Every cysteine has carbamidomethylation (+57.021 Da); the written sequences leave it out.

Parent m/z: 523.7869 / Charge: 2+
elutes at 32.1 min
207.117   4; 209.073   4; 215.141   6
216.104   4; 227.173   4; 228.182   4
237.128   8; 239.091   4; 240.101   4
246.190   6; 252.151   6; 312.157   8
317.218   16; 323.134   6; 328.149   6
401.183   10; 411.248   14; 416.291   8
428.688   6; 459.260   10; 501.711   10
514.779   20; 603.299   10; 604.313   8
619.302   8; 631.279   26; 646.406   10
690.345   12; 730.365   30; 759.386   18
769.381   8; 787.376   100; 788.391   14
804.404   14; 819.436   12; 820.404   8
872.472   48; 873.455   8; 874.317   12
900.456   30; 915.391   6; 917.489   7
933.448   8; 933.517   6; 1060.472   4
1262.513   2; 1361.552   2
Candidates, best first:
1) ERDMVVGIK | very strong, 99%
Mods: none
Explained intensity: 50%
Backbone bonds with an ion: 6 of 8
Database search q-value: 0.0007
Neutral mass: 1045.559 Da
Order not fixed by the main ion series: R2-D3, M4-V5
Marked peaks:
317.22: y3
416.29: y4
646.41: y6
459.26: y8++
401.18: b3
631.28: b5
730.37: b6
787.38: b7
900.46: b8
769.38: b7-H2O
759.39: a7
514.78: precursor-H2O++

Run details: The sample originates from Oncorhynchus mykiss. Recorded for this sample: material: posterior intestinal mucosa; treatment: Yersinia ruckeri biotype 2 (A7959-11) bath exposure; time: 3 days post exposure; extract: FASP tryptic digest. For digestion, trypsin was used. Acquisition instrument: TripleTOF 5600.